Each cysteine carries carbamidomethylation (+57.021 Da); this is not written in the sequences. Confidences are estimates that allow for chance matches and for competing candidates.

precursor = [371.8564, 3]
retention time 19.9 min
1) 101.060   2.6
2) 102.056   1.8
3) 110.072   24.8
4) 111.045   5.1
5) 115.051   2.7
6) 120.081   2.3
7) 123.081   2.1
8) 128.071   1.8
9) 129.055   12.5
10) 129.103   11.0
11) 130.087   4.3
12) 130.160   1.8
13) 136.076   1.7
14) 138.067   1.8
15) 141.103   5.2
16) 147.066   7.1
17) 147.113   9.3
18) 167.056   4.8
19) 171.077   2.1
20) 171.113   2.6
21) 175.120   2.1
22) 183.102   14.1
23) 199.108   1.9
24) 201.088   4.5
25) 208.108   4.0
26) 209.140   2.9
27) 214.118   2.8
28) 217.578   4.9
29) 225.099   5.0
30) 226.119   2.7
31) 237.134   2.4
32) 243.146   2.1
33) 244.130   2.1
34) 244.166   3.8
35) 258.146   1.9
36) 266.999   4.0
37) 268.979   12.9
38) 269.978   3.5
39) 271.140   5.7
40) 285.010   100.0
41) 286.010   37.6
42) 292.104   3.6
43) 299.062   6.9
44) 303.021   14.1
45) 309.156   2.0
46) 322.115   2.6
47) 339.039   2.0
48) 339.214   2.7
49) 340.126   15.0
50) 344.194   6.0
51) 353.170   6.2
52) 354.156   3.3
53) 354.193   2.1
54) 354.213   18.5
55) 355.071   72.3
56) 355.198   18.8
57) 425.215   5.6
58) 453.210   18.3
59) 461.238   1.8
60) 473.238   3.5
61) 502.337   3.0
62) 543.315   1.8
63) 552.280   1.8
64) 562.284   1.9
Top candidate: HSDLVTK(gg)EA
Confidence in the match: 0.75
Precursor neutral mass: 1112.547 Da
Peak assignments:
- 102.056: E immonium
- 110.072: H immonium
- 201.088: y2-H2O
- 225.099: b2
- 322.115: b3-H2O
- 340.126: b3
- 425.215: a4
- 453.210: b4
- 461.238: y3
- 552.280: b5
- 562.284: y4

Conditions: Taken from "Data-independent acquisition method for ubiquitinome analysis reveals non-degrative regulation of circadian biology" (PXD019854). The sample was sourced from Homo sapiens. Sample conditions: strain: U2OS; material: cells; treatment: MG132 (proteasome inhibitor); dose: 10 µM; time: 4 h; medium: DMEM with 10% fetal bovine serum; extract: diGly (K-ε-GG) antibody enrichment; fraction: pool P2. Digestion enzyme: trypsin. Peptides were fragmented with HCD and the spectra were recorded on Q Exactive.